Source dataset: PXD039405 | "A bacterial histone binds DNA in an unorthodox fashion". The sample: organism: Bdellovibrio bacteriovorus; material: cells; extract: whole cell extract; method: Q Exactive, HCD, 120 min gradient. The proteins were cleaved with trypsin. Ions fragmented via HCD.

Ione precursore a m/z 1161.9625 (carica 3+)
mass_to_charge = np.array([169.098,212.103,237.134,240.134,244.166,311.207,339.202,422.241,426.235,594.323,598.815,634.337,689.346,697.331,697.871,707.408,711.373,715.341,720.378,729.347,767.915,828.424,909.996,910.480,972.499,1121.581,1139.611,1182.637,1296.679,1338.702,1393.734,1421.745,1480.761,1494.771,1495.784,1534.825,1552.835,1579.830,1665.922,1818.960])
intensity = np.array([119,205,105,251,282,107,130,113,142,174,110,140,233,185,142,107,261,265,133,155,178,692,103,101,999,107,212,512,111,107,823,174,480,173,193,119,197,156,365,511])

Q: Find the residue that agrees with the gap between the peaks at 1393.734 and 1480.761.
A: Observed difference: 87.027. Matching residue: serine (S). Residue mass: 87.032.

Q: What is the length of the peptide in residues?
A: Its length is 35 residues.

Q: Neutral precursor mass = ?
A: The neutral mass is 3482.866 Da, from (m/z − 1.00728) × 3.

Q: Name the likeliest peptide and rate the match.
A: VHYDSILPTIGAATILPAAVSPNPLPSVGGTTEPK (99%)

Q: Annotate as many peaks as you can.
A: 972.499 (y10), 1393.734 (y14), 828.424 (b7), 1182.637 (y12), 1818.960 (y19), 1480.761 (y15), 1665.922 (b16), 244.166 (y2), 715.341 (b6), 711.373 (b14-H2O++), 240.134 (internal-PAA), 689.346 (y7), 1139.611 (b10), 212.103 (internal-PN), 1552.835 (b15), 697.331 (b6-H2O), 767.915 (b15-H2O++), 1421.745 (b14-H2O), 1579.830 (y16), 426.235 (internal-PAAVS), 634.337 (b12++), 720.378 (b14++), 339.202 (internal-PAAV), 1534.825 (b15-H2O), 169.098 (internal-PA), 422.241 (internal-PNPL), 1296.679 (y13), 598.815 (b11++), 1338.702 (b13), 237.134 (b2)

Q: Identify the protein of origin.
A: Putative hemagglutinin/hemolysin-related protein (Bd0688, Q6MQ00, Bdellovibrio bacteriovorus), residues 126 to 160.

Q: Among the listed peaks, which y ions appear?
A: y2, y7, y10, y12, y13, y14, y15, y16 and y19.

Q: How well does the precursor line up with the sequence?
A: The m/z should be 1161.9626 in theory, so the error is -0.1 ppm.